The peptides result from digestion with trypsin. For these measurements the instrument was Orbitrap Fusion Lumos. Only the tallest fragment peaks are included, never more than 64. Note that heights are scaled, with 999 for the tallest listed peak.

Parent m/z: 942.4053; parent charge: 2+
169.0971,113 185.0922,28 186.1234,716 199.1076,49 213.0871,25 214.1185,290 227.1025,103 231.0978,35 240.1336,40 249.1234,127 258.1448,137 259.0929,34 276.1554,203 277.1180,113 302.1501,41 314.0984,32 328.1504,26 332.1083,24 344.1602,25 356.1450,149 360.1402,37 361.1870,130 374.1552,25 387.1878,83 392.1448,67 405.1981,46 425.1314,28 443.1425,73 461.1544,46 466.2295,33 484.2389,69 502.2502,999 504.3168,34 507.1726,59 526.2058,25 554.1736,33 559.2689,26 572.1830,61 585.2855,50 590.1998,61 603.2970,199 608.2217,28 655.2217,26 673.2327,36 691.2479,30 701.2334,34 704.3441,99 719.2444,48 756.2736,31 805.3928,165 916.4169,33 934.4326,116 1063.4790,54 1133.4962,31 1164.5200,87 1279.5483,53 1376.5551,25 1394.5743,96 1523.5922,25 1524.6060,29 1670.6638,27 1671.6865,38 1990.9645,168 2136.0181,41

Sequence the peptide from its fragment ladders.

Charge 2+ and m/z 942.4053 put the neutral mass of the precursor at 1882.796 Da.

y series, reading in from the C-terminus, initial value water plus a proton (19.018):
y2 276.1554: +257.1376 = tentatively E + K, or R + T, order unknown
y3 405.1981: +129.0427 = E
y4 502.2502: +97.0521 = P
y5 603.2970: +101.0468 = T
y6 704.3441: +101.0471 = T
y7 805.3928: +101.0487 = T
y8 934.4326: +129.0398 = E
y9 1063.4790: +129.0464 = E
y10 1164.5200: +101.0410 = T
y11 1279.5483: +115.0283 = D
y12 1394.5743: +115.0260 = D
How far from the last y ion to MH+? 489.23 = a gap of unknown composition

b ions: N-terminus first, starting mass one proton (1.007):
b2 214.1185: +213.1112 = tentatively G + R, or N + V, order unknown
b3 361.1870: +147.0685 = F

Joining the ladders at b 361.1870 and y 1394.5743: 129.05 = E

The steps fix <gap 213.1112>FEDDTEETTTPE<gap 257.1376>, where a mass stands for residues that they leave open.

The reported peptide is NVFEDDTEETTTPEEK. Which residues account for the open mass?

213.1112 = NV (calculated 213.111)
257.1376 = EK (calculated 257.138)
The peptide's calculated mass is 1882.796 Da.

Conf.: high, 99%
Fragment annotation: [(186.1234, "a2"), (199.1076, "TP internal"), (213.0871, "TE-18 internal"), (214.1185, "b2"), (227.1025, "PE internal"), (231.0978, "TE internal"), (249.1234, "FE-28 internal"), (258.1448, "y2-18"), (259.0929, "EE internal"), (276.1554, "y2"), (277.1180, "FE internal"), (314.0984, "DDT-18 internal"), (328.1504, "TPE internal"), (332.1083, "DDT internal"), (344.1602, "b3-17"), (356.1450, "PEE internal"), (360.1402, "TEE internal"), (361.1870, "b3"), (387.1878, "y3-18"), (392.1448, "FED internal"), (405.1981, "y3"), (484.2389, "y4-18"), (502.2502, "y4"), (507.1726, "FEDD internal"), (585.2855, "y5-18"), (603.2970, "y5"), (704.3441, "y6"), (805.3928, "y7"), (916.4169, "y8-18"), (934.4326, "y8"), (1063.4790, "y9"), (1164.5200, "y10"), (1279.5483, "y11"), (1376.5551, "y12-18"), (1394.5743, "y12")]